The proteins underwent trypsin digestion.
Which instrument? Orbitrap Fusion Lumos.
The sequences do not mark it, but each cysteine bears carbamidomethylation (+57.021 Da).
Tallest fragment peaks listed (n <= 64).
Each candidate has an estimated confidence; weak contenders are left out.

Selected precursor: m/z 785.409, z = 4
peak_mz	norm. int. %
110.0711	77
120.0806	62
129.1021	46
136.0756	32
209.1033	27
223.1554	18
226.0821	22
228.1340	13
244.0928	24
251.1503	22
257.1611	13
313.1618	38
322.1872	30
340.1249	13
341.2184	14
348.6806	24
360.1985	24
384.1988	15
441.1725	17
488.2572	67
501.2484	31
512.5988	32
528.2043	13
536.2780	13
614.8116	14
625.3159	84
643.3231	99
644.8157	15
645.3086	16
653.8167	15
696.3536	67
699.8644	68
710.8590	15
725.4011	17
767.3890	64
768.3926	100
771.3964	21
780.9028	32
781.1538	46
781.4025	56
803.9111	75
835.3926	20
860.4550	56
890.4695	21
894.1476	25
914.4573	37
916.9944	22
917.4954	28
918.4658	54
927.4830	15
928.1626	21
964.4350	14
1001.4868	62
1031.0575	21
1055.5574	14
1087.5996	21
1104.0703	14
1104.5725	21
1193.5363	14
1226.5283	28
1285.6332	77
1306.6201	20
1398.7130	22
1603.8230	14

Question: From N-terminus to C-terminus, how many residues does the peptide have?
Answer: It contains 29 residues.

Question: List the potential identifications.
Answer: ENNTSYEKLNLIIAHLGGGISFAAHQQGR
Estimated confidence: near certain
Also possible: none

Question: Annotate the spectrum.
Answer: {"immonium H": 110.07, "immonium F": 120.08, "immonium Y": 136.08, "int. AH": 209.10, "int. HL-CO": 223.16, "b2-H2O": 226.08, "int. LN": 228.13, "b2": 244.09, "int. HL": 251.15, "y5++": 313.16, "int. IAH": 322.19, "b3-H2O": 340.12, "int. LNL": 341.22, "y6++": 348.68, "y3": 360.20, "y7++": 384.20, "b4-H2O": 441.17, "y4": 488.26, "y9++": 501.25, "y15+++": 512.60, "b5-H2O": 528.20, "y16+++": 536.28, "y12++": 614.81, "y5": 625.32, "y13++": 643.32, "b11-H2O++": 644.82, "b11-NH3++": 645.31, "b11++": 653.82, "y6": 696.35, "y14++": 699.86, "y7": 767.39, "y15++": 768.39, "precursor-H2O++++": 780.90, "precursor-NH3++++": 781.15, "precursor-NH3++++ 13C": 781.40, "y16++": 803.91, "y17++": 860.46, "y25+++": 894.15, "y8": 914.46, "y18++": 916.99, "y18++ 13C": 917.50, "b16++": 927.48, "y9": 1001.49, "b21-H2O++": 1104.07, "b21-NH3++": 1104.57, "b10": 1193.54, "y13": 1285.63, "b11": 1306.62, "y14": 1398.71, "b14": 1603.82}
Apparently also in the isolation window: IVRDETGFPLDFETEGEFPR (3+, m/z 785.38): b7 771.40, y7 835.39, b8 918.47, y8 964.44, y10 1226.53